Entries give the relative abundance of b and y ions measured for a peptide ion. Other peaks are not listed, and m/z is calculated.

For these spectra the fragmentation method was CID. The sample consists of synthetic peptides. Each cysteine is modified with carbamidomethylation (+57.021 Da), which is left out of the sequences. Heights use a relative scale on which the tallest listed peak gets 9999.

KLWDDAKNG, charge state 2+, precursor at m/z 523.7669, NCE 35
918.432/5229 (y8)
857.452/9999 (b7)
805.348/7045 (y7)
729.357/3181 (b6)
658.320/6137 (b5)
619.268/2046 (y6)
543.293/4545 (b4)
504.241/3635 (y5)
486.251/3181 (b8++)
459.719/454 (y8++)
429.229/909 (b7++)
428.266/2046 (b3)
389.214/5454 (y4)
318.177/909 (y3)
242.186/1590 (b2)
190.082/2273 (y2)

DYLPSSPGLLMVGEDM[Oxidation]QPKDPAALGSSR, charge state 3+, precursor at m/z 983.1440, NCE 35
1335.167/244 (y26++)
1278.625/9999 (y25++)
1273.650/122 (b12)
1230.099/366 (y24++)
1186.583/610 (y23++)
1144.035/1586 (b21++)
1143.067/3293 (y22++)
1043.541/244 (b10)
1009.488/366 (y19++)
952.946/610 (y18++)
930.457/122 (b9)
887.425/244 (y17++)
837.891/732 (y16++)
758.416/244 (y8)
663.298/244 (b6)
392.182/488 (b3)

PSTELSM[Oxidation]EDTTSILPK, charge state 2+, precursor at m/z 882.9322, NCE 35
1667.804/100 (y15)
1618.752/200 (b15)
1580.772/400 (y14)
1521.699/6699 (b14)
1479.725/800 (y13)
1408.615/1999 (b13)
1350.682/3300 (y12)
1295.531/700 (b12)
1237.598/9999 (y11)
1208.499/1100 (b11)
1150.566/3401 (y10)
1107.451/900 (b10)
1006.403/2099 (b9)
1003.531/3000 (y9)
891.376/600 (b8)
874.488/9501 (y8)
834.406/400 (y15++)
790.890/1200 (y14++)
762.334/700 (b7)
759.461/2900 (y7)
740.366/100 (y13++)
675.845/400 (y12++)
658.413/1600 (y6)
619.303/200 (y11++)
615.298/900 (b6)
557.366/2099 (y5)
528.266/2500 (b5)
502.269/200 (y9++)
470.334/700 (y4)
415.182/1300 (b4)
357.250/4099 (y3)
286.140/300 (b3)

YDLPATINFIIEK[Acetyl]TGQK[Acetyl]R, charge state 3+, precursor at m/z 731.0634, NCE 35
1261.683/400 (b11)
1148.599/700 (b10)
1043.584/400 (y8)
1035.515/500 (b9)
1014.560/200 (y17++)
1009.036/1500 (b17++)
957.046/1800 (y16++)
930.500/700 (y7)
923.983/100 (b16++)
900.504/9999 (y15++)
888.446/500 (b8)
859.954/300 (b15++)
851.978/600 (y14++)
831.443/1300 (b14++)
816.459/600 (y13++)
801.458/600 (y6)
780.919/300 (b13++)
774.403/1000 (b7)
765.936/500 (y12++)
709.394/3000 (y11++)
661.319/600 (b6)
652.372/300 (y10++)
631.352/2400 (y5)
578.838/200 (y9++)
560.271/400 (b5)
530.305/3200 (y4)
522.296/700 (y8++)
489.234/300 (b4)
473.283/900 (y3)
465.754/300 (y7++)
401.233/400 (y6++)
392.182/1400 (b3)
345.224/700 (y2)
316.180/200 (y5++)
279.098/900 (b2)

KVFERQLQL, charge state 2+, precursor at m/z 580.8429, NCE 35
1032.584/4599 (y8)
933.515/8100 (y7)
901.525/3200 (b7)
788.441/500 (b6)
786.447/1100 (y6)
660.383/400 (b5)
657.404/1400 (y5)
516.795/100 (y8++)
515.296/9999 (b8++)
504.282/200 (b4)
501.303/2199 (y4)
467.261/200 (y7++)
451.266/1100 (b7++)
375.239/400 (b3)
373.245/200 (y3)
260.160/700 (y2)
228.171/700 (b2)

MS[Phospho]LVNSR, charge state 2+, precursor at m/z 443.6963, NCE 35
755.345/4299 (y6)
712.274/500 (b6)
625.242/1700 (b5)
588.346/6201 (y5)
511.199/3601 (b4)
475.262/6699 (y4)
412.130/2500 (b3)
378.176/900 (y6++)
376.194/9999 (y3)
299.046/2600 (b2)
294.677/1000 (y5++)
262.151/2700 (y2)
175.119/1899 (y1)

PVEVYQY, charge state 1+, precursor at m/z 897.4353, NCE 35
716.361/9999 (b6)
701.314/600 (y5)
588.303/6699 (b5)
572.271/600 (y4)
473.203/1100 (y3)
425.239/6201 (b4)
326.171/3100 (b3)
310.140/500 (y2)

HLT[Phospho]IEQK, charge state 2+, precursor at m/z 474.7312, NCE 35
811.396/1300 (y6)
802.349/2600 (b6)
698.312/2199 (y5)
674.291/7797 (b5)
545.248/800 (b4)
517.298/4499 (y4)
432.164/2099 (b3)
406.202/200 (y6++)
404.214/1899 (y3)
401.678/800 (b6++)
337.649/200 (b5++)
275.171/4099 (y2)
259.153/400 (y4++)
251.150/9999 (b2)
147.113/800 (y1)

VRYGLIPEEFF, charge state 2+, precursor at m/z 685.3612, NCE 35
1204.636/200 (b10)
1114.546/200 (y9)
1057.568/1500 (b9)
928.525/300 (b8)
781.377/500 (y6)
702.430/9999 (b6)
668.293/8798 (y5)
602.822/2099 (b10++)
589.346/1400 (b5)
529.287/400 (b9++)
442.197/100 (y3)
313.155/800 (y2)